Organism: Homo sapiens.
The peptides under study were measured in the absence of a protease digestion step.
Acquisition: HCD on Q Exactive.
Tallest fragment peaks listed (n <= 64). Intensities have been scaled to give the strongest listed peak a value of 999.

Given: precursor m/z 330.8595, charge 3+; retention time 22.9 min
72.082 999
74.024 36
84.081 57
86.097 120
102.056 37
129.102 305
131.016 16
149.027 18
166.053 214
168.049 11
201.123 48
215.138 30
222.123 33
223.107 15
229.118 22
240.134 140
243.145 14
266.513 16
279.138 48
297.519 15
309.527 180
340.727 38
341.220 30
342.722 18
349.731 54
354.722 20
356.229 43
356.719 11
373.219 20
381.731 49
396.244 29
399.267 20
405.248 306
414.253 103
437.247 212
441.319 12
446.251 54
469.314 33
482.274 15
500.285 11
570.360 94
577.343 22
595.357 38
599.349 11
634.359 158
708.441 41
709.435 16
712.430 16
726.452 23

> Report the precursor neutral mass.
Applying (m/z − 1.00728) × 3 yields 989.557 Da.

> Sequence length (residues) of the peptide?
It contains 9 residues.

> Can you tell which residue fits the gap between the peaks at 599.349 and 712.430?
The residue mass of leucine or isoleucine (L/I) is 113.084, which matches the gap of 113.081.

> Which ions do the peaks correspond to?
y1: 166.053
y2: 279.138
y5: 577.343
y6: 634.359
y7^2: 381.731
y8^2: 446.251
b2: 229.118
b6: 599.349
b7: 712.430
b7^2: 356.719
y2-CH4SO: 215.138
y6-CH4SO: 570.360
y7-CH4SO^2: 349.731
y7-NH3^2: 373.219
y8-CH4SO^2: 414.253
y8-H2O^2: 437.247
a2: 201.123
p-CH4SO^3: 309.527
internal-KGG: 243.145
internal-GGKI: 356.229
immonium V: 72.082
immonium K-NH3: 84.081
immonium L/I: 86.097
immonium E: 102.056

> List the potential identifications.
VEKGGKIIM(ox)
Posterior probability: 99%

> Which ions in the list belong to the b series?
b2, b6 and b7.

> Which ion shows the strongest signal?
m/z: 72.082 | Ion: immonium V | Description: the immonium ion of valine